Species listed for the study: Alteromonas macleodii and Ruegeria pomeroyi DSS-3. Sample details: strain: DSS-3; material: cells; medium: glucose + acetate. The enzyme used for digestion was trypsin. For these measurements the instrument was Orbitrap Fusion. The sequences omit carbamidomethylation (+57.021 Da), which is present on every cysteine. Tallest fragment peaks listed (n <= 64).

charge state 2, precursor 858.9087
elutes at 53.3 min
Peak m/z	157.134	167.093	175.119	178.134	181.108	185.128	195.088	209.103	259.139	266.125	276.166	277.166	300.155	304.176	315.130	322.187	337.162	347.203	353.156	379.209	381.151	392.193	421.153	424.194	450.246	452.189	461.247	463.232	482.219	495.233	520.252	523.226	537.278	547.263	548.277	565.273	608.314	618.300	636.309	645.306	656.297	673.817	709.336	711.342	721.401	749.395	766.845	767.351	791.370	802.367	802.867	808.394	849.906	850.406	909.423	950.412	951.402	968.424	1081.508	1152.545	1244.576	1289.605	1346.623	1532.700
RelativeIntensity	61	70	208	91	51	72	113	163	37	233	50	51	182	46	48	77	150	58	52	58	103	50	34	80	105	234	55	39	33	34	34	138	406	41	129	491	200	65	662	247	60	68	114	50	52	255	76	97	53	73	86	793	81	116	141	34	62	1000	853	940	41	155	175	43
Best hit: IADAGHAICPYSNATR - near certain
Elemental formula: C72H113N23O24S
Calculated monoisotopic mass: 1715.8050 Da
Cleavages seen: 15 of 15
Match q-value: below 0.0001
Source protein: Organic hydroperoxide resistance protein (ohr, Q5LX35)
Residues: 121-136
Order not shown by the fragments: none
Fragment matches:
ion	m/z
y8	968.424
y10	1152.545
y9	1081.508
y7	808.394
b7	636.309
b6	565.273
a6	537.278
b8	749.395
y11^2	645.306
int(AGH)	266.125
y1	175.119
a7	608.314
b3	300.155
y12	1346.623
int(HA)	209.103
y11	1289.605
int(AGHA)	337.162
b9	909.423
y5	548.277
p-H2O^2 iso1	850.406
y13^2	709.336
int(GH)	195.088
int(DAGH)	381.151
y14^2 iso1	767.351
y15^2 iso1	802.867
p-H2O^2	849.906
int(HAI)	322.187
y14^2	766.845
y15^2	802.367
b2	185.128
int(GH-CO)	167.093
y12^2	673.817
b7-H2O	618.300
y8-NH3	951.402
a2	157.134
int(GHAI)	379.209
y3	347.203
y4	461.247
y7-NH3	791.370
a8	721.401
int(HA-CO)	181.108
y6	711.342
y2	276.166
int(ADAG)	315.130
y14	1532.700
b6-H2O	547.263
y2-NH3	259.139
y8-H2O	950.412
int(CPY)	421.153
int(HAIC)	482.219